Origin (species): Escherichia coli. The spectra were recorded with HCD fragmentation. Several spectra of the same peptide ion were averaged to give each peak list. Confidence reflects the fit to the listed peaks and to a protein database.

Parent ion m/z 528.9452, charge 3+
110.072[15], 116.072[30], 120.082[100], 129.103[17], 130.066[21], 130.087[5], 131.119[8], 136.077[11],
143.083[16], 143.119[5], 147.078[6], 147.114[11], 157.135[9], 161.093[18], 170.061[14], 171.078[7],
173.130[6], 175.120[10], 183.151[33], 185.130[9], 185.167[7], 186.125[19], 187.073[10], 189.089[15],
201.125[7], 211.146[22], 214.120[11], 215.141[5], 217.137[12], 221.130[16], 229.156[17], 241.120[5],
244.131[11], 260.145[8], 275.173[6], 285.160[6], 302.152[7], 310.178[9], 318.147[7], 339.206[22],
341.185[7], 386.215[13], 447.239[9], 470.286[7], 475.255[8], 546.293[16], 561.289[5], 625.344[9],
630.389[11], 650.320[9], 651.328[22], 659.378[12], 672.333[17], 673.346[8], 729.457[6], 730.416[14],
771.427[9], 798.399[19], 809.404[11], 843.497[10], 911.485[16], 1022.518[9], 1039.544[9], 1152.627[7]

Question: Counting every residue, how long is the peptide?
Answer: The peptide has 13 residues.

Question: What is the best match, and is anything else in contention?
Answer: STFPLQLFGFHYK
Assignment confidence: confident, 99%

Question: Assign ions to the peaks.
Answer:
immonium H	110.07
immonium F	120.08
y1-H2O	129.10
y1-NH3	130.09
immonium Y	136.08
y2-NH3++	147.08
y1	147.11
a2	161.09
b2-H2O	171.08
b2	189.09
y2	310.18
b3-H2O	318.15
int. PLQ	339.21
y3	447.24
b5	546.29
y10++	625.34
y5	651.33
y6	798.40
y7	911.49
y8-NH3	1022.52
y8	1039.54
y9	1152.63

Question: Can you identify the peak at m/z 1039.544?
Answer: The peak at m/z 1039.544 is the ion y8, which here means the last 8 residues (QLFGFHYK), charge 1+.

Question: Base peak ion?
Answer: That peak, m/z 120.082, is immonium F: the immonium ion of phenylalanine.

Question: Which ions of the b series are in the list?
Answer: b2 and b5.

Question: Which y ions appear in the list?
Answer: y1, y2, y3, y5, y6, y7, y8, y9 and y10.